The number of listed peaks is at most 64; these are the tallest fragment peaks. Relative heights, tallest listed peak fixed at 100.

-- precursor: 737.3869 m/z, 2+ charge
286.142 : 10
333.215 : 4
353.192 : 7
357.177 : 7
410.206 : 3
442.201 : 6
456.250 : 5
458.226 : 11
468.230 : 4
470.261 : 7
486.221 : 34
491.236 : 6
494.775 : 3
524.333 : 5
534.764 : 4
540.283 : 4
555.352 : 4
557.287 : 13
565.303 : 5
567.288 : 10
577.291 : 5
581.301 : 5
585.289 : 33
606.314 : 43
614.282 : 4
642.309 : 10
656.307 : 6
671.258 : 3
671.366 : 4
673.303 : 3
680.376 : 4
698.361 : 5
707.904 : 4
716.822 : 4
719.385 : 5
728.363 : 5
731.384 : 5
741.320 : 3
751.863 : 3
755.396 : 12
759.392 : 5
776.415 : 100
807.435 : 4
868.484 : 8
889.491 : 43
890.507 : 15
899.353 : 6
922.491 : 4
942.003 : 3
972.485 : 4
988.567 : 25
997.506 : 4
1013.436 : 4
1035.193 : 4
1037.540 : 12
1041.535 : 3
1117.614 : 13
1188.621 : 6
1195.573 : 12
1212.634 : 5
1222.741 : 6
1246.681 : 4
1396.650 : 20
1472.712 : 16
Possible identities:
1) DLGAEVIGISADSVK (0.90)
PTMs: none
Molecular formula: C63H108N16O24
Calculated monoisotopic mass: 1472.7722 Da
Mass error: -8.8 ppm
Explained intensity: 58%
Bond coverage: 8 of 14
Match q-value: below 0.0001
Species: Flavobacterium johnsoniae
Observed mass: 1472.759 Da
Peak annotations: {"y8": 776.415, "y6": 606.314, "y9": 889.491, "b5": 486.221, "b6": 585.289, "y10": 988.567, "y11": 1117.614, "b8": 755.396, "a5": 458.226, "b3": 286.142, "b6-H2O": 567.288, "b9": 868.484, "b4": 357.177, "y7": 719.385, "y8-NH3": 759.392, "b7": 698.361, "y3": 333.215, "y14-NH3++": 671.366}

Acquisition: The sample material stems from Flavobacterium johnsoniae. Protease for the digest: trypsin. The data come from timsTOF Pro.